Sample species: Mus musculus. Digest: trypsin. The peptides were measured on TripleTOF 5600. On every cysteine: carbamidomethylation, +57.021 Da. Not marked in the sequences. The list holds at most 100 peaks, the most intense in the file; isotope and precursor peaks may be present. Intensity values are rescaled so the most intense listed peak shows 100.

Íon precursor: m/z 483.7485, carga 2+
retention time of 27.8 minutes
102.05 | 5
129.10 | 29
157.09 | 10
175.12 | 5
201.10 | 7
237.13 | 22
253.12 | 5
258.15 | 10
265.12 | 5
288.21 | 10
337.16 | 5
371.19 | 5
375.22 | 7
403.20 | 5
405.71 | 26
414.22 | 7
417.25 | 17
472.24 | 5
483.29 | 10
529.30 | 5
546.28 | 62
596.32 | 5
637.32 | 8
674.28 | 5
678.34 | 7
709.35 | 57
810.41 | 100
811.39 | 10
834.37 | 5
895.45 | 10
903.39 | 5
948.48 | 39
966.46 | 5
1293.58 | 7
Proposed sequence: GVTYEELR (99%)
Molecular formula: C42H67N11O15
Calculated monoisotopic mass: 965.4818 Da
Precursor mass error: +0.7 ppm
Matched intensity: 63%
Observed mass: 965.482 Da
Order taken from the database: G1-V2, E6-L7
Annotation: 102.05 immonium E, 129.10 a2, 157.09 b2, 175.12 y1, 258.15 b3, 265.12 TY internal, 403.20 b4-H2O, 405.71 y6(2+), 417.25 y3, 546.28 y4, 709.35 y5, 810.41 y6